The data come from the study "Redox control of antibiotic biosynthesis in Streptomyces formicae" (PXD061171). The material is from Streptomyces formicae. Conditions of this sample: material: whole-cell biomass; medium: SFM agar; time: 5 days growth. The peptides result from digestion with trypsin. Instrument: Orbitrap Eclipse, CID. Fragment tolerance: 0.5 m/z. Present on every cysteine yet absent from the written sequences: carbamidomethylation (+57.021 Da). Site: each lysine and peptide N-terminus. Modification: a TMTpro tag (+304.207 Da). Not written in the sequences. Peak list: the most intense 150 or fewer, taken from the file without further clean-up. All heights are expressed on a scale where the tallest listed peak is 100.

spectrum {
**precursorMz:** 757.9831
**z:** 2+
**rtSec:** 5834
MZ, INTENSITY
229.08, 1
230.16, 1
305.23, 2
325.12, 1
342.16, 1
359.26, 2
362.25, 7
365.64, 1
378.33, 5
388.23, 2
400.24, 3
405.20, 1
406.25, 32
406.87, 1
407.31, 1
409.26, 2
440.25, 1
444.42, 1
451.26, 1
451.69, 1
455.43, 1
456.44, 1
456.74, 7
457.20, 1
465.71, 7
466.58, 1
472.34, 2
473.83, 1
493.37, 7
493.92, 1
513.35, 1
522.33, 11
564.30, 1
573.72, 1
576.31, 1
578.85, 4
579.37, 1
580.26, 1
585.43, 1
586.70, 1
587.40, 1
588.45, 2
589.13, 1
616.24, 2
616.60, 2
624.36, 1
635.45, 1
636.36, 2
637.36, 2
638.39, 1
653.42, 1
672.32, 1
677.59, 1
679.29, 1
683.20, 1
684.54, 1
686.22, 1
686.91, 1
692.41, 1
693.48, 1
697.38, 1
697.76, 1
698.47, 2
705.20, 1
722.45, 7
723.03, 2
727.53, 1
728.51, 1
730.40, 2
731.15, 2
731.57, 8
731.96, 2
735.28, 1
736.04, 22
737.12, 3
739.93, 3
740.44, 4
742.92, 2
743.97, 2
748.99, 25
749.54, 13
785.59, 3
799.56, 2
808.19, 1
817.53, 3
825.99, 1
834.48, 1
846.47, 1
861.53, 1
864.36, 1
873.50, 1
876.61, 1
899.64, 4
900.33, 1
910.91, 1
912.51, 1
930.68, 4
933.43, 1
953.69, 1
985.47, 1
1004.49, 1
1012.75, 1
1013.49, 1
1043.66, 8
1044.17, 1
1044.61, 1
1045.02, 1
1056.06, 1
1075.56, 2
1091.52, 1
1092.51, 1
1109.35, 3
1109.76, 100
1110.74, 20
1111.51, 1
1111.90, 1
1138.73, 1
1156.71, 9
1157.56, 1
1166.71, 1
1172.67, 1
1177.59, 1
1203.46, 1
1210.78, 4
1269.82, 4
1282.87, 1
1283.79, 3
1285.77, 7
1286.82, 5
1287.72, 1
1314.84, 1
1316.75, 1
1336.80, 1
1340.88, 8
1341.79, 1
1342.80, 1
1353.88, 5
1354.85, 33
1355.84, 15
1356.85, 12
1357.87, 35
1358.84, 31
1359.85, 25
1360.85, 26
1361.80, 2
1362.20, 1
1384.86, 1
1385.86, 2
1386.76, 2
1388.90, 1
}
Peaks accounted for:
| m/z | ion |
|---|---|
| 378.33 | a1+ |
| 406.25 | b1+ |
| 472.34 | y4+ |
| 588.45 | a3+ |
| 730.40 | b4+ |
| 748.99 | precursor-H2O++ |
| 785.59 | y7+ |
| 799.56 | b5-H2O+ |
| 817.53 | b5+ |
| 899.64 | y8+ |
| 930.68 | b6+ |
| 1043.66 | b7+ |
| 1109.76 | y10+ |
| 1110.74 | y10+ 13C |
| 1156.71 | b8+ |
| 1157.56 | b8+ 13C |
| 1269.82 | b9+ |
| 1340.88 | b10+ |
| 1341.79 | b10+ 13C |
Likeliest peptide: TPLNSLLILAR
Estimated confidence: firm
Elemental formula: C63[13C]7H124N16[15N]2O18; Explained intensity: 36%; Cleavages seen: 9 of 10; Protein: Circadian input-output histidine kinase CikA (KY5_2675, A0A291Q895); Residues: 988-998; Taxon: Streptomyces formicae; Observed mass: 1513.952 Da